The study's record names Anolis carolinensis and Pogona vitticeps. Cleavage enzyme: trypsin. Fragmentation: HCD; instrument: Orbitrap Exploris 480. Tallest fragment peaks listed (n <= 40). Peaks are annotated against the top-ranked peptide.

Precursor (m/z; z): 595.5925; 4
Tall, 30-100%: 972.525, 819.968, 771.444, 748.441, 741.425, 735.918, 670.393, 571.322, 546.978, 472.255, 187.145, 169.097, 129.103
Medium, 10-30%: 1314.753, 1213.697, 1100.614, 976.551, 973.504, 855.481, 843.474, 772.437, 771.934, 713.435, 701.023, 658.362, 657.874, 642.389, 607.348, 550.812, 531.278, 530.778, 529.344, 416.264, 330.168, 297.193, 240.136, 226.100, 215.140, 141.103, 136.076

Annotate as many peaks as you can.
m/z 416.264: y_3
m/z 529.344: y_4
m/z 772.437: y_6
m/z 843.474: y_7
m/z 972.525: y_8
m/z 1100.614: y_9
m/z 550.812: y_9++
m/z 1213.697: y_10
m/z 607.348: y_10++
m/z 1314.753: y_11
m/z 657.874: y_11++
m/z 735.918: y_13++
m/z 771.444: y_14++
m/z 819.968: y_15++
m/z 546.978: y_15+++
m/z 855.481: y_16++
m/z 472.255: b_4
m/z 571.322: b_5
m/z 670.393: b_6
m/z 741.425: b_7
m/z 713.435: a_7
m/z 141.103: internal-AP-CO
m/z 169.097: internal-AP
m/z 187.145: internal-TL-CO
m/z 215.140: internal-TL
m/z 240.136: internal-APA

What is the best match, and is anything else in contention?
RSDLVVAPAGVTLKEANEILQR [near certain, 99%]

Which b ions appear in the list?
b4, b5, b6 and b7.